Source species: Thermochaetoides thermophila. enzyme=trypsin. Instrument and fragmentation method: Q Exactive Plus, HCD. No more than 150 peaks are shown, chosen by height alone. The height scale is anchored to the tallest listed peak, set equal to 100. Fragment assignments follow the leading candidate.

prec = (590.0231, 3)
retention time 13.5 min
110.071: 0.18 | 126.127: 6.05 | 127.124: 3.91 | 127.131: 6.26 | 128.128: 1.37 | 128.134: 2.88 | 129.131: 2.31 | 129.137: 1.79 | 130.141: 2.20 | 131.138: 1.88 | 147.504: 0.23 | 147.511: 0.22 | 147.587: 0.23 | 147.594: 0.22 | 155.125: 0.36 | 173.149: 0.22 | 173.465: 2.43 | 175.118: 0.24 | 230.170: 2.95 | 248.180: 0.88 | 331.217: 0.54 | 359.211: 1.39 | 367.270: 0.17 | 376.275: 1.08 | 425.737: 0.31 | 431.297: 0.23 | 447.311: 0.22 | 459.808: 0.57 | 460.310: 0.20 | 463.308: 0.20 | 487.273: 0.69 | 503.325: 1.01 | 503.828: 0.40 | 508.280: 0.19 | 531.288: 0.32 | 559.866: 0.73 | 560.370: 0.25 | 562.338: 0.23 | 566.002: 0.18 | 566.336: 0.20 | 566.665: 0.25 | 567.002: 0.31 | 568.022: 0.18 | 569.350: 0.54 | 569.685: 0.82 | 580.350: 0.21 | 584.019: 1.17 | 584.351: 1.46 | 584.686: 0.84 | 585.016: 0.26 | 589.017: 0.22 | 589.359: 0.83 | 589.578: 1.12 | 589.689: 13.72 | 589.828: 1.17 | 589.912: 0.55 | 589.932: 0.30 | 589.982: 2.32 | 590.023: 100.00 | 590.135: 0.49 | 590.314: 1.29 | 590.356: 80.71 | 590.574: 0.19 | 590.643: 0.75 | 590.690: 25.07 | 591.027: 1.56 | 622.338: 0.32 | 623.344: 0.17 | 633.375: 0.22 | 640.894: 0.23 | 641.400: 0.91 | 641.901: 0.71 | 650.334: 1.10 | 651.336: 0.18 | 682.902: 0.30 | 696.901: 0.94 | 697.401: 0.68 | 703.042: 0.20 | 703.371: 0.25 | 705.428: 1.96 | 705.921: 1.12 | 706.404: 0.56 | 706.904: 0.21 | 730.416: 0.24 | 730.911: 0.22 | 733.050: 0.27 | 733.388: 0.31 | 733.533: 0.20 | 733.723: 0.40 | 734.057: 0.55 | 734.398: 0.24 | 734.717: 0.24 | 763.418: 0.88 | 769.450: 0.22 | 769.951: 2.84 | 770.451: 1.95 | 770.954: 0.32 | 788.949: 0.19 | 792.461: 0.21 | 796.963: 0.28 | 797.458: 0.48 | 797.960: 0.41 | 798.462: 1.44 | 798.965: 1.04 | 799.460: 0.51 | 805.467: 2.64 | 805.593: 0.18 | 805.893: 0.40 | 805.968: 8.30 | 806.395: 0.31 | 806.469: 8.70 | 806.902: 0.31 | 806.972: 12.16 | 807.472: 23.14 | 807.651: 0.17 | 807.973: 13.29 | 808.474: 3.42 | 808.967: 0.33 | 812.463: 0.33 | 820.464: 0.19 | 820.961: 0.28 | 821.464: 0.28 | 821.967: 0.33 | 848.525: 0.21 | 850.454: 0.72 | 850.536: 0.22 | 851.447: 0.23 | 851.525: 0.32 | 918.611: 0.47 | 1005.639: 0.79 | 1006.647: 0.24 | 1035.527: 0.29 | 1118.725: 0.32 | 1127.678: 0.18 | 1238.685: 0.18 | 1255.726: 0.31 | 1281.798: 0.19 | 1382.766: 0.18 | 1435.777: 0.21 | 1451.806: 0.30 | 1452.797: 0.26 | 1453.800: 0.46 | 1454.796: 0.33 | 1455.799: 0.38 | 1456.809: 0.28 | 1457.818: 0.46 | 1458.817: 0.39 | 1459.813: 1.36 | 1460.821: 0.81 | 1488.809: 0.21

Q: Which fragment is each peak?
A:
590.023 parent+++
590.356 parent+++ 13C
590.690 parent+++ 13C2
127.131 reporter ion
126.127 reporter ion
127.124 reporter ion
230.170 cleaved tag
128.134 reporter ion
129.131 reporter ion
130.141 reporter ion
705.428 y(8)++
131.138 reporter ion
129.137 reporter ion
591.027 parent+++ 13C3
584.351 parent-NH3+++
359.211 b(1)+
128.128 reporter ion
584.019 parent-H2O+++
650.334 b(3)+
376.275 y(1)+
503.325 y(5)++
696.901 b(8)++
641.400 y(7)++
763.418 b(4)+
584.686 parent-NH3+++ 13C
1005.639 y(5)+
559.866 y(6)++
850.454 b(5)+
641.901 y(7)++ 13C
487.273 b(2)+
697.401 b(8)++ 13C
459.808 y(4)++
331.217 a(1)+
918.611 y(4)+
503.828 y(5)++ 13C
622.338 a(3)+
1118.725 y(6)+
1035.527 b(7)+
585.016 parent-NH3+++ 13C2
560.370 y(6)++ 13C
1006.647 y(5)+ 13C
431.297 y(3)++
460.310 y(4)++ 13C
733.533 y(2)+
1281.798 y(7)+
651.336 b(3)+ 13C
623.344 a(3)+ 13C
367.270 y(2)++

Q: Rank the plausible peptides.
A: (tmt)-EQYLSGQK(tmt)K(tmt)
Confidence in the match: 0.99

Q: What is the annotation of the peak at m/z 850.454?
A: The peak at m/z 850.454 comes from b(5)+, that is, the first 5 residues (EQYLS), charge 1+.